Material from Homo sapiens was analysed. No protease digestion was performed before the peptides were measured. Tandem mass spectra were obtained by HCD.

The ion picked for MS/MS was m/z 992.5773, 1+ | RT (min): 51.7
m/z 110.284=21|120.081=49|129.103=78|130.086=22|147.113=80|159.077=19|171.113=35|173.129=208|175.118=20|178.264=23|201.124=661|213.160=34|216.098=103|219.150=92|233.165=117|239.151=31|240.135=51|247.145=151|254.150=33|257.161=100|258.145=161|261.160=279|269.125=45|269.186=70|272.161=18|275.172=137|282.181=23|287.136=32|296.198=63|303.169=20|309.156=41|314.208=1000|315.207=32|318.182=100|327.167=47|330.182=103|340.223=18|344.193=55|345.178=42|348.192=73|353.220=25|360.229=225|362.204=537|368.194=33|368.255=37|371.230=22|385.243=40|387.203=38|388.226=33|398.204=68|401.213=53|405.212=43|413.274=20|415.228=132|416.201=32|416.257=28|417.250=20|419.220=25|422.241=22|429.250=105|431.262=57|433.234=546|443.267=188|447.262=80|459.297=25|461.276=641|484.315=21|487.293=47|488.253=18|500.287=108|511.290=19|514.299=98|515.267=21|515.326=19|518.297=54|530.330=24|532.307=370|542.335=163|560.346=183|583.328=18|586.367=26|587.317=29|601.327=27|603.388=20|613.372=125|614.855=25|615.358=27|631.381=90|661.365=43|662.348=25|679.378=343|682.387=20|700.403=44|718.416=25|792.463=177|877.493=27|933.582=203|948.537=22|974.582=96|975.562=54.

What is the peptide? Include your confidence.
TVIFVASQK
Assignment confidence: very high

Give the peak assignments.
imm(F)	120.08
y1-H2O	129.10
y1	147.11
internal-AS	159.08
internal-VA	171.11
a2	173.13
b2	201.12
internal-VI	213.16
internal-SQ	216.10
internal-FV-CO	219.15
internal-IF-CO	233.17
internal-VAS-H2O	240.14
internal-FV	247.15
y2-H2O	257.16
internal-VAS	258.15
internal-IF	261.16
internal-ASQ-H2O	269.13
y2	275.17
internal-ASQ	287.14
b3	314.21
internal-FVA	318.18
y3-H2O	344.19
internal-VIF	360.23
y3	362.20
internal-FVAS	405.21
y4-H2O	415.23
b4-H2O	443.27
internal-VIFV	459.30
b4	461.28
y5-H2O	514.30
y5	532.31
b5-H2O	542.34
b5	560.35
a6	603.39
b6-H2O	613.37
b6	631.38
y6-H2O	661.37
y6-NH3	662.35
y6	679.38
b7-H2O	700.40
b7	718.42
y7	792.46

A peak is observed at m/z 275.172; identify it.
The signal at m/z 275.172 corresponds to y2, namely the last 2 residues (QK), charge 1+.

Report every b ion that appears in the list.
b2, b3, b4, b5, b6 and b7.